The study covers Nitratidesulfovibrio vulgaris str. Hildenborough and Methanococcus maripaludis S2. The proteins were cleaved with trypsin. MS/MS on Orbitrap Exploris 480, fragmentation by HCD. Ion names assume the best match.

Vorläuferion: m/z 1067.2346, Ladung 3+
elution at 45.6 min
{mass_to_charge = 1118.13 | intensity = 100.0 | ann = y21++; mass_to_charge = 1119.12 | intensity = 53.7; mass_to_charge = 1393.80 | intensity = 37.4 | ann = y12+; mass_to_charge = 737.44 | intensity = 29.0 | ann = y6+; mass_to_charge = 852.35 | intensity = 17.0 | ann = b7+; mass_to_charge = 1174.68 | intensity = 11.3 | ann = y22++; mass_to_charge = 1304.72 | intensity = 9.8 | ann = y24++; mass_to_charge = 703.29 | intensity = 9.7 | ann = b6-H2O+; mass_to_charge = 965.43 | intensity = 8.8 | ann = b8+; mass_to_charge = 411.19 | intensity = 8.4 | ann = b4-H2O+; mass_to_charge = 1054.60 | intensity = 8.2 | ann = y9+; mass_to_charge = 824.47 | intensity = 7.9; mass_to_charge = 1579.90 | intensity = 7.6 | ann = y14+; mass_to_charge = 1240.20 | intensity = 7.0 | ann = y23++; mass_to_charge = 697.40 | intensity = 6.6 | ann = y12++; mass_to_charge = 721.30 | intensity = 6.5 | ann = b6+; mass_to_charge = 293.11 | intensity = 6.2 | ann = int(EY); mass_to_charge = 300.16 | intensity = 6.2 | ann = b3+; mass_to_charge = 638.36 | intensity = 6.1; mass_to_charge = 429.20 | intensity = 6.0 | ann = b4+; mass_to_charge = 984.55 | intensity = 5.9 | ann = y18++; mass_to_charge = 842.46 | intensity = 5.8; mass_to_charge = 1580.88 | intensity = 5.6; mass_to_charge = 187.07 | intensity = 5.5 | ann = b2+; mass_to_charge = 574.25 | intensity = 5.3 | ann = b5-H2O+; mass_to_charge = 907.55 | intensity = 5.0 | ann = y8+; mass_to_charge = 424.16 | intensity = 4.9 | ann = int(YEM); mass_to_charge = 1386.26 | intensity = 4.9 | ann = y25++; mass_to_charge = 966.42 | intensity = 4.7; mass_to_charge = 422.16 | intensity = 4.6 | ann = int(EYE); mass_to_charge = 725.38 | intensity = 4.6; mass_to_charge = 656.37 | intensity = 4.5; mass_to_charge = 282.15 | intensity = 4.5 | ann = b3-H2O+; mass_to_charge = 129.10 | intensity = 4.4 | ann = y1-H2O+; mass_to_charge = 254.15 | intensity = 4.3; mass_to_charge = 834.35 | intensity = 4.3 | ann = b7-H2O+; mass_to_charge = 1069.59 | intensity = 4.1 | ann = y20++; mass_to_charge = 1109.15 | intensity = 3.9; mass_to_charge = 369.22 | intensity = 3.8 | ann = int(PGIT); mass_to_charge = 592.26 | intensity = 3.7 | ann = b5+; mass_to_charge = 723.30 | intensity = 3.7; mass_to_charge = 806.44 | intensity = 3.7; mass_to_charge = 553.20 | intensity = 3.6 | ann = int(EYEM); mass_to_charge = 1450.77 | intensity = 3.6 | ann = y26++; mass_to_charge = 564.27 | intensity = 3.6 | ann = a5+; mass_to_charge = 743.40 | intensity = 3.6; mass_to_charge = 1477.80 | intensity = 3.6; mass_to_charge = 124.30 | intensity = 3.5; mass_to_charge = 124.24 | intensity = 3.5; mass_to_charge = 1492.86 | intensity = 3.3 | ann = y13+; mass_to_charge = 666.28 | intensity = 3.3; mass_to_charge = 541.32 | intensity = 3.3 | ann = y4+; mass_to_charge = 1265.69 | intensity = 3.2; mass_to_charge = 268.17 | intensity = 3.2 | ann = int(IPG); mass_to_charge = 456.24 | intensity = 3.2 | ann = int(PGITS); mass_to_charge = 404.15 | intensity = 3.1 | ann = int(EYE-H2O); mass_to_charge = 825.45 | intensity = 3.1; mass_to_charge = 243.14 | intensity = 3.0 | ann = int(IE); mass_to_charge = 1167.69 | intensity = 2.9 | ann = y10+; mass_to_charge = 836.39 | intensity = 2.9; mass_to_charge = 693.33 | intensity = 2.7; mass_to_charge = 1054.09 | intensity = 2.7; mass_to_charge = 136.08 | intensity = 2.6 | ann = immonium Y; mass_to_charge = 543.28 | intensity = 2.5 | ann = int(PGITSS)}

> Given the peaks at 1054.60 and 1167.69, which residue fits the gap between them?
The separation is 113.09, consistent with leucine or isoleucine (L/I) at residue mass 113.08.

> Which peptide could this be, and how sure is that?
EGIEYEMIPGITSSISVPEIFGIPVTHRK
Estimated probability: 0.99

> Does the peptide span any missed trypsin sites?
It contains 1, located after R28.

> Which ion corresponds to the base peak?
The identity of the m/z 1118.13 peak is y21++: the last 21 residues (PGITSSISVPEIFGIPVTHRK), charge 2+.